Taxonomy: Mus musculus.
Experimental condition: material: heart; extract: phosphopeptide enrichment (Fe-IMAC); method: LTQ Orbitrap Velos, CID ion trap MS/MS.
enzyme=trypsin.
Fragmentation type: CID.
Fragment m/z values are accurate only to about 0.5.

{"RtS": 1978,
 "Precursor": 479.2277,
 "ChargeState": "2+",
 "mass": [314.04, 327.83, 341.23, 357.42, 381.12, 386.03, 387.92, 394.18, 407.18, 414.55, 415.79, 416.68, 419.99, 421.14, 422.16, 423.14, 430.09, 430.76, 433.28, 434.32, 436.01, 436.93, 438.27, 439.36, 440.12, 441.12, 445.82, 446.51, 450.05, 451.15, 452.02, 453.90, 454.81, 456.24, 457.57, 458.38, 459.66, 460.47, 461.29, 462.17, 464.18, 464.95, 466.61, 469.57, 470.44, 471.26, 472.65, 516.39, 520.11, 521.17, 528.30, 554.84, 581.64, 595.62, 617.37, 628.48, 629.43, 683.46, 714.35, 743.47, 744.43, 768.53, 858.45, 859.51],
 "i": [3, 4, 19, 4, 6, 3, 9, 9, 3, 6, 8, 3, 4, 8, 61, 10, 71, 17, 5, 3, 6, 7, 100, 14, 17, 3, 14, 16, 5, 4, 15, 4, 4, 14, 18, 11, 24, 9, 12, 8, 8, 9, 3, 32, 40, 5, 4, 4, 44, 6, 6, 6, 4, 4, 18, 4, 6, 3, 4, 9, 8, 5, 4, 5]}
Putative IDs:
1) (pyro)-QQS(ph)LPPPK (fair)
Fragment annotation: 341.23 = y3, 438.27 = y4, 407.18 = b3, 520.11 = b4, 617.37 = b5, 714.35 = b6, 422.16 = b4-H3PO4, 430.09 = precursor-H3PO4^2+, 470.44 = precursor-H2O^2+, 423.14 = b4-H3PO4 iso1, 439.36 = y4 iso1, 521.17 = b4 iso1